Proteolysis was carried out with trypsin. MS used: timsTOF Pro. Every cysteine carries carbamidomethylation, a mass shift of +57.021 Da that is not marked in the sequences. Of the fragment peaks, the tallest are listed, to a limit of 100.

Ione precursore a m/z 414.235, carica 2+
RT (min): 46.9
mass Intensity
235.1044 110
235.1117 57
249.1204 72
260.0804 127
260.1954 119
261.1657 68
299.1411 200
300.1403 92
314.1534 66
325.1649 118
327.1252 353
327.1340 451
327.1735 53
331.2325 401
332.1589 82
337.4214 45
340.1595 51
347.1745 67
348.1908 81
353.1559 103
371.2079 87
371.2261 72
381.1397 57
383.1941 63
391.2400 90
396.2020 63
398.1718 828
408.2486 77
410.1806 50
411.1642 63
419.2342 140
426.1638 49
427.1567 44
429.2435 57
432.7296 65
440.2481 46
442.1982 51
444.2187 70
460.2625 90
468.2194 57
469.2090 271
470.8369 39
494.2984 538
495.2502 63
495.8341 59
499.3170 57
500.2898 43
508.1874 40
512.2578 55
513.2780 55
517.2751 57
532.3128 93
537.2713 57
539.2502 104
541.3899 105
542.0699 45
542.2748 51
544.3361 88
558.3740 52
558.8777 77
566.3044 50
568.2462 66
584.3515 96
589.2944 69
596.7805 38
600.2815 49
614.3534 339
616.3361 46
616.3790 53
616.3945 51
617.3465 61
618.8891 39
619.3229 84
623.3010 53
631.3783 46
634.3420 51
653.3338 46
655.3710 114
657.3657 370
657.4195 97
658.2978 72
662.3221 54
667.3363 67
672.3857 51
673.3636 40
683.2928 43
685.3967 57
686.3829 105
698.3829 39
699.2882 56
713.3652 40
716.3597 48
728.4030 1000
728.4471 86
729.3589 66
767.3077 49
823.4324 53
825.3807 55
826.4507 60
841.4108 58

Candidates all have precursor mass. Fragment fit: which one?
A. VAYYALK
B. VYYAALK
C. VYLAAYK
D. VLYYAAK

Option A. Compare the matched b and y ions: 5 for A, 3 for B, 1 for C and 1 for D.

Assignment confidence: near certain, 98%
Assigned peaks:
260.1954  y2
331.2325  y3
494.2984  y4
657.3657  y5
728.4030  y6
348.1908  internal YAL
398.1718  internal AYY
469.2090  internal AYYA